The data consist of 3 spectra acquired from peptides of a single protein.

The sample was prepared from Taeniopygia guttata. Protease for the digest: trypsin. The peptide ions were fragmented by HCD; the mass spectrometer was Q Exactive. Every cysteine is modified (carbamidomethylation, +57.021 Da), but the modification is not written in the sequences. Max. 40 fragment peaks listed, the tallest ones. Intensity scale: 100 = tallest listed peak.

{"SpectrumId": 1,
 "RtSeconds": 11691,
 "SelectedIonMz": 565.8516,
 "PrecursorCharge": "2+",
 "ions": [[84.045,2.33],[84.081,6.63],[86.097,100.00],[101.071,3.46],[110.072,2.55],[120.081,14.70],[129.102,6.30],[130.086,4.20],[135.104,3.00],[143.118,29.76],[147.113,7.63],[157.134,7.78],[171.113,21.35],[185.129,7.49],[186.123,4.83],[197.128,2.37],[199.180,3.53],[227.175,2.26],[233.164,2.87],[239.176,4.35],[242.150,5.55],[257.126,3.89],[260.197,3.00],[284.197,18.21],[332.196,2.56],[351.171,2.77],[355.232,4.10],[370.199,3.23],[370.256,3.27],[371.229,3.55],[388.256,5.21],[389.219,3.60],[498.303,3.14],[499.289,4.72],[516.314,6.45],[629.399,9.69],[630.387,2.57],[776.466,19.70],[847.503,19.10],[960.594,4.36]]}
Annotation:
147.113 y1+ +K
260.197 y2+ +L
388.256 y3+ +Q
516.314 y4+ +Q
629.399 y5+ +L
776.466 y6+ +F
847.503 y7+ +A
960.594 y8+ +L
171.113 b2+ +GL
284.197 b3+ +L
355.232 b4+ +A
129.102 y1-H2O+
130.086 y1-NH3+
371.229 y3-NH3+
498.303 y4-H2O+
499.289 y4-NH3+
143.118 a2+
157.134 internal-LA-CO
185.129 internal-LA
199.180 internal-LL-CO
227.175 internal-LL
242.150 internal-LQ
257.126 internal-QQ
332.196 internal-LAF
389.219 internal-FLQ
84.045 imm Q-NH3
84.081 imm K-NH3
86.097 imm L/I
101.071 imm Q
120.081 imm F
Call: GLLAFLQQLK
Probability correct: 99%
Alternative assignments: none

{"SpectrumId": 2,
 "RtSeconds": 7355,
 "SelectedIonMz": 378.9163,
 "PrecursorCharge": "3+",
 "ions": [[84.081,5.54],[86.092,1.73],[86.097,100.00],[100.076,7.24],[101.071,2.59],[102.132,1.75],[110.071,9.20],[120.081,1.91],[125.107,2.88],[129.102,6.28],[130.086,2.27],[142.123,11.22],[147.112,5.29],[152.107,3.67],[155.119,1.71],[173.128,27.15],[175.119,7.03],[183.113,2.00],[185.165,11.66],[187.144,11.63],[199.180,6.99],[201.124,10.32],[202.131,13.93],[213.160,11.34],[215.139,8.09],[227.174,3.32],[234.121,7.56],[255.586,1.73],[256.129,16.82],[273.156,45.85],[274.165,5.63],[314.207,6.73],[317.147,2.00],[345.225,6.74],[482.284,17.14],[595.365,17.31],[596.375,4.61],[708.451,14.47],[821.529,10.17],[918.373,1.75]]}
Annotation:
175.119 y1+ +R
345.225 y3+ +GI
482.284 y4+ +H
595.365 y5+ +L
708.451 y6+ +L
821.529 y7+ +L
215.139 b2+ +LT
314.207 b3+ +V
187.144 a2+
173.128 internal-TV-CO
183.113 internal-TV-H2O
185.165 internal-VL-CO
199.180 internal-LL-CO
201.124 internal-TV
213.160 internal-VL
227.174 internal-LL
86.097 imm L/I
110.071 imm H
Call: LTVLLLHGIR
Probability correct: 99%
Alternative assignments: none

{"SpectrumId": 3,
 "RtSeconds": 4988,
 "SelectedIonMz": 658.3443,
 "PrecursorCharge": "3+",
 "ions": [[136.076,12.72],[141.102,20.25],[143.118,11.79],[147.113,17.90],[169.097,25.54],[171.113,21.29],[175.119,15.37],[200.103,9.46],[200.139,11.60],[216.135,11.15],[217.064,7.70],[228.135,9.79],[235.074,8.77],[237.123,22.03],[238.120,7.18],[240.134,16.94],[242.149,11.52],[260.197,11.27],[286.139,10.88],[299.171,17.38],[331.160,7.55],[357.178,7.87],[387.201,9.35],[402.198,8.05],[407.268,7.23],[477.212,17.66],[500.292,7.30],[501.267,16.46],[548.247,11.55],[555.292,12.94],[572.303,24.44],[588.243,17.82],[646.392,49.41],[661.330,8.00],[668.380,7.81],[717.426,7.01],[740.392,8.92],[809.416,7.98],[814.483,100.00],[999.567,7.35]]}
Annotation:
147.113 y1+ +K
260.197 y2+ +L
407.268 y3+ +F
646.392 y6+ +PAA
717.426 y7+ +A
814.483 y8+ +P
999.567 y10+ +GQ
500.292 y10++
216.135 b2+ +SK
331.160 b3+ +D
402.198 b4+ +A
501.267 b5+ +V
572.303 b6+ +A
740.392 b8+ +PA
809.416 b9-H2O+
141.102 internal-AP-CO
143.118 internal-AV-CO
169.097 internal-AP
171.113 internal-AV
217.064 internal-SM[Oxidation]-H2O
235.074 internal-SM[Oxidation]
240.134 internal-APA
242.149 internal-AVA
286.139 internal-DAV
357.178 internal-DAVA
387.201 internal-PAAF
555.292 internal-PAPAAF
588.243 internal-PASM[Oxidation]GQ
Call: SKDAVAPASM[Oxidation]GQPAPAAFLK
Probability correct: 99%
Alternative assignments: none

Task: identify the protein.
Putative protein-lysine deacylase ABHD14B (ABHD14B, H0Z7K6).

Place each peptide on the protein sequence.
LTVLLLHGIR (32-41), SKDAVAPASMGQPAPAAFLK (74-93), GLLAFLQQLK (201-210).

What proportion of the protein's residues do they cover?
19% (40 of 210 residues).